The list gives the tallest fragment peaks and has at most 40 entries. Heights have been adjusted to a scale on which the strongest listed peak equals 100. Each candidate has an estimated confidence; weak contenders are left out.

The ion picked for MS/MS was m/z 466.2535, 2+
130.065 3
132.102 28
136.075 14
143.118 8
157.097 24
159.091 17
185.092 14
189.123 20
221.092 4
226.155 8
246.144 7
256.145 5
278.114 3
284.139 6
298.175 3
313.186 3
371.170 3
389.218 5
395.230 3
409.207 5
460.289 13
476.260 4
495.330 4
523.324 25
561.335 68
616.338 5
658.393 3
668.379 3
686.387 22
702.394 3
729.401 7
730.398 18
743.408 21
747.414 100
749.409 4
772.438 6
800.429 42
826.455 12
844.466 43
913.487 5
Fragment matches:
132.102,y1
460.289,y4
561.335,y5
747.414,y6
844.466,y7
185.092,b2
371.170,b3
729.401,y6-H2O
826.455,y7-H2O
157.097,a2
256.145,int. PW-CO
284.139,int. PW
159.091,immonium W
Ranking:
1. SPWTTRAL (confidence 0.99)
Chemical formula: C42H66N12O12; Matched intensity: 58%; Bonds covered: 5 of 7; Order not shown by the fragments: T5-A7
Probable co-eluting peptide: KPSPIYGGL (2+, m/z 466.27): y2 189.123, b2 226.155, y3 246.144, b3 313.186, y4 409.207, b5 523.324, b6 686.387, b7 743.408, b8 800.429

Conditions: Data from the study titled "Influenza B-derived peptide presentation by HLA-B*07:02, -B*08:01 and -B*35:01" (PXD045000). Origin (species): Homo sapiens. Sample details: strain: C1R.B*07:02; material: B-lymphoblastoid cells; genotype: transfected with HLA-B*07:02; treatment: uninfected; extract: HLA class I peptides immunopurified with W6/32 antibody; fraction: pool 7. Enzyme field: none; sample not digested. The instrument in this experiment was Q Exactive.